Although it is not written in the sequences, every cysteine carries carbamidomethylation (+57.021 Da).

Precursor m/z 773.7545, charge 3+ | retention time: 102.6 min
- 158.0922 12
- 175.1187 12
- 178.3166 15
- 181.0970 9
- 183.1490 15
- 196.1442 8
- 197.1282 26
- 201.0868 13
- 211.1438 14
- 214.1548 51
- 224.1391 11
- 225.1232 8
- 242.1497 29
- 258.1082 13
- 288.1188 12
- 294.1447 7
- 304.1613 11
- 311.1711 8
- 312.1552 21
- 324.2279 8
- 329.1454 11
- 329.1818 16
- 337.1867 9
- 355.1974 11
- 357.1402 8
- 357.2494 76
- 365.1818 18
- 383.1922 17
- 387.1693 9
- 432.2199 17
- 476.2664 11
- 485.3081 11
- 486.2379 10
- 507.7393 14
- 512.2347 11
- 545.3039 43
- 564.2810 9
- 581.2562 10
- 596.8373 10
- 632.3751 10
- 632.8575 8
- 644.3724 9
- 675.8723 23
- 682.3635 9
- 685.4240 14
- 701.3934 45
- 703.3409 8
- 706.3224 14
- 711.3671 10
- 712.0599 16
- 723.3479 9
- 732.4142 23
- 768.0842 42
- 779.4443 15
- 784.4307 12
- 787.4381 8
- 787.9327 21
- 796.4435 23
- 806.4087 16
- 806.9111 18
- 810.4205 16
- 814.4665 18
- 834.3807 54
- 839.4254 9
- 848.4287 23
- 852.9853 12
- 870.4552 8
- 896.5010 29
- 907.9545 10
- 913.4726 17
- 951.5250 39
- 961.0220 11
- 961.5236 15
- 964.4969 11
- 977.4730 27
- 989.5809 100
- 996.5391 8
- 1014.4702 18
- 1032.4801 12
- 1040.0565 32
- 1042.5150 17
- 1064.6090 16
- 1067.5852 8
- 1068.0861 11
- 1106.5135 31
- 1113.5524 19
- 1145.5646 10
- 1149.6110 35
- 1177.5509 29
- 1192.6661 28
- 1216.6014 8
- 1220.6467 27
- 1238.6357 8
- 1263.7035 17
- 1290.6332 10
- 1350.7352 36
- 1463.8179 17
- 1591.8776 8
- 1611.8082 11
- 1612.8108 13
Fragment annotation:
| m/z | ion |
|---|---|
| 158.0922 | a2 |
| 175.1187 | y1 |
| 682.3635 | y5 |
| 712.0599 | y18+++ |
| 768.0842 | precursor-NH3+++ |
| 806.4087 | y13++ |
| 806.9111 | y13++ 13C |
| 810.4205 | y6 |
| 870.4552 | y14++ |
| 1067.5852 | b10 |
| 1611.8082 | y13 |
| 1612.8108 | y13 13C |
Match: NAPILAKPFDLDTLQEHIQR, 90%
Elemental formula: C104H167N29O31 | Monoisotopic mass: 2318.2383 Da
Likely also present: MPSAVGYQPTLAEEM[Oxidation]GVLQER, 3+, precursor 774.71. Ions: y2 304.1613, b4 387.1693, y3 432.2199, b5 486.2379, y4 545.3039, y5 644.3724, y6 701.3934, b7 706.3224, b8 834.3807, y7 848.4287, y8 977.4730, b10 1032.4801, y9 1106.5135, b11 1145.5646, y10 1177.5509, b12 1216.6014, y11 1290.6332

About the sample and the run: Sample details: organism: Homo sapiens; method: Orbitrap Fusion Lumos, trypsin digest, EThcD. Proteolytic enzyme: trypsin. Ions fragmented via HCD.